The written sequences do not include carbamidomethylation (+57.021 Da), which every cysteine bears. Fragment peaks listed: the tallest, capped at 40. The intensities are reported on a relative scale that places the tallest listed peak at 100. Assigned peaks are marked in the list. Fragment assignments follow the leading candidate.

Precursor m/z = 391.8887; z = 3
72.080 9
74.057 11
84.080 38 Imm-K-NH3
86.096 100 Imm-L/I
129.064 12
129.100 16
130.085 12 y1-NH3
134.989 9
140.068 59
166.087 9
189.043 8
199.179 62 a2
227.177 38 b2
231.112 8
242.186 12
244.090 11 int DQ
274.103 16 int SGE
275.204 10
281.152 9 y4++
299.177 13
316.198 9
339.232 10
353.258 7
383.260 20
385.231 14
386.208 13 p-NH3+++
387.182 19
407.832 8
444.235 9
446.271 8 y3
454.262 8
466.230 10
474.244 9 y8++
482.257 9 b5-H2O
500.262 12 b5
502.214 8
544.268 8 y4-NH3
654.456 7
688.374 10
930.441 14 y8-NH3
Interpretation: LISGELDQK[Carbamyl]K - 40%; or anything else - 60%
Observed mass: 1172.644 Da

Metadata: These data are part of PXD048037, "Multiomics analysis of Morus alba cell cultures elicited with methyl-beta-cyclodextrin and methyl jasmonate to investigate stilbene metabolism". The sample derives from Morus alba. The sample: material: suspension culture cells; extract: total protein, phenol extraction, tryptic digest. Proteins were subjected to digestion with trypsin. The instrument was 6550 iFunnel Q-TOF LC/MS, and the fragmentation method was CID.